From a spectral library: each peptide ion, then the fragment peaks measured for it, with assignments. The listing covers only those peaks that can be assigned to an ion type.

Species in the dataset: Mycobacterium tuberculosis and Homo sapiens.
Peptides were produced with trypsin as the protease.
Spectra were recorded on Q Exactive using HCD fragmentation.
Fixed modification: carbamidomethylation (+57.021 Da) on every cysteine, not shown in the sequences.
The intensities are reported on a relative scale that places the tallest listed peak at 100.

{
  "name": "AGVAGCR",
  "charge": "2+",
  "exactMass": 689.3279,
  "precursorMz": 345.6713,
  "mz": [335.149, 175.119, 336.666, 498.213, 158.092, 562.275, 318.123, 133.043, 392.171, 101.071, 112.087, 129.066, 375.145, 299.171, 157.109],
  "intensity": [100, 73, 47, 45, 31, 23, 22, 21, 21, 20, 18, 18, 10, 4, 3],
  "ion": ["y2+", "y1+", "precursor-H2O++", "b6-H2O+", "y1-NH3+", "y5+", "y2-NH3+", "Imm-C(cam)", "y3+", "a2+", "Imm-R-NH3", "b2+", "y3-NH3+", "b4+", "y1-H2O+"]
}
How sure: 85%

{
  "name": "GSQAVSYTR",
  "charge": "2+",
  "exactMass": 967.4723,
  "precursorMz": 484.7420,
  "mz": [526.262, 625.328, 101.071, 696.365, 175.119, 136.075, 403.710, 273.118, 439.230, 255.107, 158.092, 344.157, 127.050, 259.140, 145.061, 807.392, 824.415, 117.066, 276.165, 112.087],
  "intensity": [100, 84, 79, 78, 50, 32, 31, 24, 23, 17, 15, 15, 14, 14, 14, 11, 11, 10, 10, 5],
  "ion": ["y4+", "y5+", "Imm-Q", "y6+", "y1+", "Imm-Y", "y7-H2O++", "b3+", "y3+", "b3-H2O+", "y1-NH3+", "b4+", "b2-H2O+", "y2-NH3+", "b2+", "y7-NH3+", "y7+", "a2+", "y2+", "Imm-R-NH3"]
}
How sure: 99%

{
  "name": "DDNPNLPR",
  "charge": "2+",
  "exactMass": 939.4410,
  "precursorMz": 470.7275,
  "mz": [596.351, 272.172, 175.119, 499.300, 203.066, 298.680, 255.144, 385.255, 231.061, 710.394, 482.270, 112.087, 158.093, 325.188, 579.330],
  "intensity": [100, 37, 31, 25, 20, 19, 16, 16, 16, 12, 10, 5, 4, 4, 3],
  "ion": ["y5+", "y2+", "y1+", "y4+", "a2+", "y5++", "y2-NH3+", "y3+", "b2+", "y6+", "y4-NH3+", "Imm-R-NH3", "y1-NH3+", "internal-PNL", "y5-NH3+"]
}
How sure: 99%